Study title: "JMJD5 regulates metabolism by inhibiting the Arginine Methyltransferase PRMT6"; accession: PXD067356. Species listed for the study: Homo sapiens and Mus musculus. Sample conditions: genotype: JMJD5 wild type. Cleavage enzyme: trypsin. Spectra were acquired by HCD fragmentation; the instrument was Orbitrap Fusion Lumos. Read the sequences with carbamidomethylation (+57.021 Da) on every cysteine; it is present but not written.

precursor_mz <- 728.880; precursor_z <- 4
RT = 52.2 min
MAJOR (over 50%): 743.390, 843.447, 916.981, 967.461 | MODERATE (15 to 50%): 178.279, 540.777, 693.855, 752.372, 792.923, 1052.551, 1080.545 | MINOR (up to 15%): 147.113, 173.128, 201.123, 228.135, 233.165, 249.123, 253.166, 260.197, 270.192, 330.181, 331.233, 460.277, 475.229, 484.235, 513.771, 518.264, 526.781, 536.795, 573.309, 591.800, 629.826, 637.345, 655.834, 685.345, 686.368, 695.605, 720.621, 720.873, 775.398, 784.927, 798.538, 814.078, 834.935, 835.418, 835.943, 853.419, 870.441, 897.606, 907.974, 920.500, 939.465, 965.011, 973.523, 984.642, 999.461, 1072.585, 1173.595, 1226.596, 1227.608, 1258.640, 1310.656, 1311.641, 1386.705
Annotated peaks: 147.113 (y1) | 260.197 (y2) | 331.233 (y3) | 460.277 (y4) | 686.368 (y6) | 1072.585 (y9) | 536.795 (y9++) | 1258.640 (y11) | 629.826 (y11++) | 1386.705 (y12) | 693.855 (y12++) | 743.390 (y13++) | 792.923 (y14++) | 843.447 (y15++) | 916.981 (y16++) | 973.523 (y17++) | 270.192 (b2) | 637.345 (b5) | 752.372 (b6) | 853.419 (b7) | 967.461 (b8) | 484.235 (b8++) | 1080.545 (b9) | 540.777 (b9++) | 1227.608 (b10) | 775.398 (b20+++) | 685.345 (y12-NH3++) | 834.935 (y15-NH3++) | 907.974 (y16-H2O++) | 965.011 (y17-NH3++) | 253.166 (b2-NH3) | 475.229 (b8-H2O++) | 1310.656 (b11-H2O) | 1311.641 (b11-NH3) | 655.834 (b11-H2O++) | 939.465 (a8) | 1052.551 (a9) | 173.128 (int(TV-CO)) | 201.123 (int(TV)) | 228.135 (int(NL)) | 249.123 (int(FT))
Suggested sequence: LRFGYDTNLFTVVQGEMRVPEEALK, probability 0.99
Formula: C131H206N34O39S; Monoisotopic mass: 2911.4902 Da; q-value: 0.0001; Taxon: Homo sapiens; Precursor neutral mass: 2911.491 Da; Stretches of unproven order: L1-R2, F3-Y5, G15-E16, M17-V19